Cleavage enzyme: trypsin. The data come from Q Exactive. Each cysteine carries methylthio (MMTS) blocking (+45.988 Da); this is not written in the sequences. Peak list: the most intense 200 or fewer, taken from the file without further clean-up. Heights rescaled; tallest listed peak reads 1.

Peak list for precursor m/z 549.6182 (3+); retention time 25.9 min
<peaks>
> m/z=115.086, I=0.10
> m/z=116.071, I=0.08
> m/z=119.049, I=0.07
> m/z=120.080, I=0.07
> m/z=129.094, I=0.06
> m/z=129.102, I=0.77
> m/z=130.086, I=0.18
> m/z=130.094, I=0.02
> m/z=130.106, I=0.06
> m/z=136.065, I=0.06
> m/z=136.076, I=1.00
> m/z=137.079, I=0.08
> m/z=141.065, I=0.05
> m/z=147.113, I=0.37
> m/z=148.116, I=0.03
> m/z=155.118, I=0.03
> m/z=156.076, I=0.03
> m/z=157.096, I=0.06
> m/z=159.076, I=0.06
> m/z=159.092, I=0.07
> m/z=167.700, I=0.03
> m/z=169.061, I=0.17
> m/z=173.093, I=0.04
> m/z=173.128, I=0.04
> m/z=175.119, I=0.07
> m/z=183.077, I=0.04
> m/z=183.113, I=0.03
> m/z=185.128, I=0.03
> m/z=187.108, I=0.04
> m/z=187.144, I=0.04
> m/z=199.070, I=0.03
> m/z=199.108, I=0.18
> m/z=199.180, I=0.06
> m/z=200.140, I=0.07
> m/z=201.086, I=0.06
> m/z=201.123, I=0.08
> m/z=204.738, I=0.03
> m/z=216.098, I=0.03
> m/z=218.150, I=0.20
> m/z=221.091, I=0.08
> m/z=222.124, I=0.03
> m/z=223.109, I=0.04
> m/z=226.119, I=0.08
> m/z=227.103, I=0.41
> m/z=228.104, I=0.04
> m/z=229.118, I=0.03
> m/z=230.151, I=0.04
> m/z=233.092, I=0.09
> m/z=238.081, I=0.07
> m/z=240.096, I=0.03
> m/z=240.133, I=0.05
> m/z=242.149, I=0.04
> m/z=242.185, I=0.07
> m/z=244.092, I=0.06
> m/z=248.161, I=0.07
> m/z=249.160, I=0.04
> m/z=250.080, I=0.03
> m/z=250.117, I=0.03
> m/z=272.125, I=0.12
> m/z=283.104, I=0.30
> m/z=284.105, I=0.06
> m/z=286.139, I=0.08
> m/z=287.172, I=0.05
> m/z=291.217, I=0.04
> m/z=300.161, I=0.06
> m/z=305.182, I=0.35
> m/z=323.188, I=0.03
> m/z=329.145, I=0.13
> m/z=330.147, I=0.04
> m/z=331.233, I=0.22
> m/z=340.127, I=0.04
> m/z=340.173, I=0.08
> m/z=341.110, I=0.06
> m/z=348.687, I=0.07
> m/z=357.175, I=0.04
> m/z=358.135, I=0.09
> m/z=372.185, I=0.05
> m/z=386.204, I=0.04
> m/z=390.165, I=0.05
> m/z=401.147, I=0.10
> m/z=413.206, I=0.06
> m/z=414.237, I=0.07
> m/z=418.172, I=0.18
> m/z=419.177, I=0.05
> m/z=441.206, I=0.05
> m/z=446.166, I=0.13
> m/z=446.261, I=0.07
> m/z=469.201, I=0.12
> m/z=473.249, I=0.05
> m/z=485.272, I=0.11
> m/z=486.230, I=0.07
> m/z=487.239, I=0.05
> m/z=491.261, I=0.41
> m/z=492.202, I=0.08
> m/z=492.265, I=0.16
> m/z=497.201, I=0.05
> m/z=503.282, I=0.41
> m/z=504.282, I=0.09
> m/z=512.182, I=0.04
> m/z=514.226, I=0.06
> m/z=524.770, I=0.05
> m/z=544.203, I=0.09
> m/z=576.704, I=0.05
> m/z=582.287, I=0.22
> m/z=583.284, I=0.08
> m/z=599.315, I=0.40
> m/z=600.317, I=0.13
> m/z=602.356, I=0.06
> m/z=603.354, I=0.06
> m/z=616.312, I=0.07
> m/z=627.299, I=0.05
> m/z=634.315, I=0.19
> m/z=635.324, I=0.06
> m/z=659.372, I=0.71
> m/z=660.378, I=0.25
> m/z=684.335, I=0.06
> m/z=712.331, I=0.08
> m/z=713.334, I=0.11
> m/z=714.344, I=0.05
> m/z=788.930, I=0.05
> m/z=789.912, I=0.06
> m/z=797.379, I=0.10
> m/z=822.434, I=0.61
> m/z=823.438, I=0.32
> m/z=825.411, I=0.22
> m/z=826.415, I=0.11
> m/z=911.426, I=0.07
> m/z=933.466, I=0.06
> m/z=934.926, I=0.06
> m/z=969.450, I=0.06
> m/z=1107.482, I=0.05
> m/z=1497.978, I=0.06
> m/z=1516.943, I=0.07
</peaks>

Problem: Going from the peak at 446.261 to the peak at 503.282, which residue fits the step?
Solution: The residue matching the gap of 57.021 is glycine (G), residue mass 57.021.

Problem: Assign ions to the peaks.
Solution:
  147.113 y1+
  218.150 y2+
  331.233 y3+
  446.261 y4+
  503.282 y5+
  602.356 y6+
  659.372 y7+
  822.434 y8+
  524.770 y10++
  242.185 b2+
  485.272 b4+
  599.315 b5+
  300.161 b5++
  348.687 b6++
  825.411 b7+
  413.206 b7++
  129.102 y1-H2O+
  130.086 y1-NH3+
  200.140 y2-H2O+
  201.123 y2-NH3+
  933.466 y9-H2O+
  582.287 b5-NH3+
  340.173 b6-NH3++
  486.230 b8-NH3++
  157.096 GV internal
  185.128 IA internal
  199.108 PE-CO internal
  216.098 QD-CO internal
  221.091 YG internal
  227.103 PE internal
  229.118 DI internal
  244.092 QD internal
  272.125 VGD internal
  286.139 GDI internal
  329.145 GVGD internal
  357.175 GDIA internal
  358.135 QDN internal
  372.185 KQD internal
  390.165 PEY internal
  136.076 immonium Y
  130.106 y1-H2O+ M+1
  137.079 immonium Y M+1
  148.116 y1+ M+1
  228.104 PE internal M+1
  330.147 GVGD internal M+1
  504.282 y5+ M+1
  600.317 b5+ M+1
  660.378 y7+ M+1
  823.438 y8+ M+1
  826.415 b7+ M+1

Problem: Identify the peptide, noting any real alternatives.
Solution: IKQDNPEYGVGDIAK
Certainty: confident

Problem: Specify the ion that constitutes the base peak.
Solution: m/z 136.076 represents immonium Y, namely the immonium ion of tyrosine.

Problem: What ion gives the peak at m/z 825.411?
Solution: Peak at m/z 825.411, assigned b7+: the first 7 residues (IKQDNPE), charge 1+.